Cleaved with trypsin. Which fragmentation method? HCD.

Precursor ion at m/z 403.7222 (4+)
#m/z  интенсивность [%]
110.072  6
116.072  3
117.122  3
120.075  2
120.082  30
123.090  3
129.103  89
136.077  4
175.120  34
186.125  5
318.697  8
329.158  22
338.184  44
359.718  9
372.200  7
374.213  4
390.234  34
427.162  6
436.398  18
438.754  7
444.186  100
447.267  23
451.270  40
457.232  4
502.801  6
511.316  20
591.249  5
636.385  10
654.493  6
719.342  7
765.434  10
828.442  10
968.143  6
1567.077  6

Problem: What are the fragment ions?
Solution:
  175.12 y(1)
  338.18 y(2)
  451.27 y(3)
  636.39 y(5)
  318.70 y(5)²⁺
  765.43 y(6)
  447.27 y(7)²⁺
  511.32 y(8)²⁺
  390.23 y(9)³⁺
  329.16 b(3)
  444.19 b(4)
  591.25 b(5)
  719.34 b(6)
  374.21 y(6)-H2O²⁺
  438.75 y(7)-NH3²⁺
  502.80 y(8)-NH3²⁺
  427.16 b(4)-NH3
  186.13 internal-GK
  120.08 immonium F
  136.08 immonium Y

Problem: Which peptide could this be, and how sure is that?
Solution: RGDDFKKEGKIYR - near certain

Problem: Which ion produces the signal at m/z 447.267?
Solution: m/z 447.267 is assigned as y(7)²⁺, that is, the last 7 residues (KEGKIYR), charge 2+.

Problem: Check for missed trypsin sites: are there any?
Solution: Missed after R1, K6, K7 and K10; count 4.

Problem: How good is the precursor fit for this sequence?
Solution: Calc. m/z 403.7205, error +4.2 ppm.

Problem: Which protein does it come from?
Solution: UBX domain-containing protein 4 (UBXN4, Q92575), residues 474 to 486.